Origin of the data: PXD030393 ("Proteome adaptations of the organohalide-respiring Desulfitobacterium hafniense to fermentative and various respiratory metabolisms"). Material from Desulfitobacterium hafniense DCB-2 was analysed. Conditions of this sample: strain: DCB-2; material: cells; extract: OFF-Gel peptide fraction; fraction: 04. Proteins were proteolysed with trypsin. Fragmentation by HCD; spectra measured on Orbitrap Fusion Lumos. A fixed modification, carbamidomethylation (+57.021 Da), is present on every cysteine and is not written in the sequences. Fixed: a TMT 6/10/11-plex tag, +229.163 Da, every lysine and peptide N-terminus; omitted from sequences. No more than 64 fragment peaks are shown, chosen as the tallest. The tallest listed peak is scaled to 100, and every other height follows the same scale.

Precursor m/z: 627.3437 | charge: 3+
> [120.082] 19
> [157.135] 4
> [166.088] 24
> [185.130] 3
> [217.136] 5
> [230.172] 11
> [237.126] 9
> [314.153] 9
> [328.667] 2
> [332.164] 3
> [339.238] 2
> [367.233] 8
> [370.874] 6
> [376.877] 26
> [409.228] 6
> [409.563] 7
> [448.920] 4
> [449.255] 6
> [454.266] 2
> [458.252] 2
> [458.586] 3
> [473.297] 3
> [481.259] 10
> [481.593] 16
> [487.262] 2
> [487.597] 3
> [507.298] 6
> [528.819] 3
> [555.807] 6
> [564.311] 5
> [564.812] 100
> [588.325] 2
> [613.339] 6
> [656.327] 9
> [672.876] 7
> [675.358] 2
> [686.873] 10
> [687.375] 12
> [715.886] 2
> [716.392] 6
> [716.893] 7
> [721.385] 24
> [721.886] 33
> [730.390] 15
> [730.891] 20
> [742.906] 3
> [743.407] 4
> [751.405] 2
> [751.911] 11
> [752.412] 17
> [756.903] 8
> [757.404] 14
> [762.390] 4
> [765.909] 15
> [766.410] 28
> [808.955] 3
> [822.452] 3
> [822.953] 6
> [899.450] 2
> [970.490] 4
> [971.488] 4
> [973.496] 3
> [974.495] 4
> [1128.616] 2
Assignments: 120.08 -> immonium F, 157.14 -> int. AL-CO, 166.09 -> y1+, 185.13 -> int. AL, 230.17 -> whole tag, 237.13 -> y2+, 314.15 -> int. PFS-H2O, 328.67 -> b4++, 332.16 -> int. PFS, 339.24 -> a1+, 367.23 -> b1+, 454.27 -> b2+, 473.30 -> int. DK, 507.30 -> b5++, 555.81 -> b6-H2O++, 564.81 -> b6++, 588.33 -> int. DKD, 613.34 -> b7++, 656.33 -> b4+, 675.36 -> int. SDKD, 686.87 -> b8++, 687.38 -> b8++ isotope, 721.39 -> b9-H2O++, 721.89 -> b9-H2O++ isotope, 730.39 -> b9++, 730.89 -> b9++ isotope, 752.41 -> y7+, 756.90 -> b10-H2O++, 757.40 -> y12++, 765.91 -> b10++, 766.41 -> b10++ isotope, 822.45 -> b11++, 1128.62 -> b6+
Suggested sequence: HSSDKDPFSALAF
Conf.: 99%
Mods: only the fixed ones
Molecular formula: C80[13C]8H132N18[15N]2O25
Intensity explained: 71%
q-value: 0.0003
Source protein: Elongation factor G (fusA, B8G1W3)
Protein positions: 301-313
Neutral mass: 1879.009 Da
Residues the ladder does not order: S3-D4